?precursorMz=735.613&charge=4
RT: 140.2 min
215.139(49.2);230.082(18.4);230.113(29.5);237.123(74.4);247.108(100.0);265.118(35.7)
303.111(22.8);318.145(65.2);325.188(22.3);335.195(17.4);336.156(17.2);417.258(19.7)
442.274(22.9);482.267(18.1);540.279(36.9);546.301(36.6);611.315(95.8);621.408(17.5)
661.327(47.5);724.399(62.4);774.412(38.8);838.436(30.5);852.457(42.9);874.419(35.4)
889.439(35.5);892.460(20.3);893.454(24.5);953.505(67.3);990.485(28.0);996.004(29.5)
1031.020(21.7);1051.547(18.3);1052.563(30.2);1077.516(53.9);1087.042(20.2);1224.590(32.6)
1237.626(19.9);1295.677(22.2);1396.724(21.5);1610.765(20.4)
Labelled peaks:
230.113,QT internal
237.123,a2
247.108,b2-H2O
265.118,b2
303.111,MGN internal
318.145,b3-H2O
336.156,b3
417.258,y3
546.301,y4
661.327,y5
774.412,y6
874.419,y15++
889.439,y7
990.485,y8
1031.020,y18++
1077.516,y9
1224.590,y10
1610.765,y14
Leading candidate: YTAMGNLQTVIHGESLFSTDIDENRK, near certain
Monoisotopic mass: 2938.4131 Da
Bonds covered: 13 of 25
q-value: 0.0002
Protein's organism: Caenorhabditis elegans
Precursor neutral mass: 2938.423 Da
Residues whose order the peaks leave open: Y1-T2, M4-Q8, T9-I11, G13-L16, N24-K26
Likely also present: LTGTLEGHTGWVTQIATYTR [z=3] - b2 215.139, y4 540.279, y5 611.315, y6 724.399, y7 852.457, y8 953.505, y11 1295.677, y12 1396.724

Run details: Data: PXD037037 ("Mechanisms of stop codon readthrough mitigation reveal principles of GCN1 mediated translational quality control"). Organisms in this study: Caenorhabditis elegans and Homo sapiens. The enzyme used for digestion was trypsin. Spectra were recorded on Q Exactive HF using HCD fragmentation.